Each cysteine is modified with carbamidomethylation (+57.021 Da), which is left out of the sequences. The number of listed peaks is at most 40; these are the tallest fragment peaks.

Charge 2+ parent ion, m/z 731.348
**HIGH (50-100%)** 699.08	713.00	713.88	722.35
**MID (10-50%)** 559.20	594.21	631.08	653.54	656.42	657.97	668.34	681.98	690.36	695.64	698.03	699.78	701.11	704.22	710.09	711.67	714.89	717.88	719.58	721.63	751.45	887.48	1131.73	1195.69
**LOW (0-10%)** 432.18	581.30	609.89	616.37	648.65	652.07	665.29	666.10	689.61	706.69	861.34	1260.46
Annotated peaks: 432.18 [y4] | 721.63 [y7] | 1195.69 [y12] | 594.21 [b6] | 1131.73 [b11] | 722.35 [precursor-H2O 2+]
First choice: HEQAAGFM(+15.99)AATVGR - good, 90%
Elemental formula: C61H96N20O20S | Calculated monoisotopic mass: 1460.6830 Da | Intensity explained: 18% | Taxon: Ceratopteris richardii | Residues the ladder does not order: H1-E2, Q3-G6, M8-A10, V12-R14

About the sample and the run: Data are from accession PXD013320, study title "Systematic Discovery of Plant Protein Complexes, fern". The sample material stems from Ceratopteris richardii. Conditions of this sample: run type: fraction series; material: frond extract; extract: native extract, size exclusion chromatography. Digest: trypsin. Instrument used: Orbitrap Fusion. MS2 resolution: low (0.5 m/z tolerance).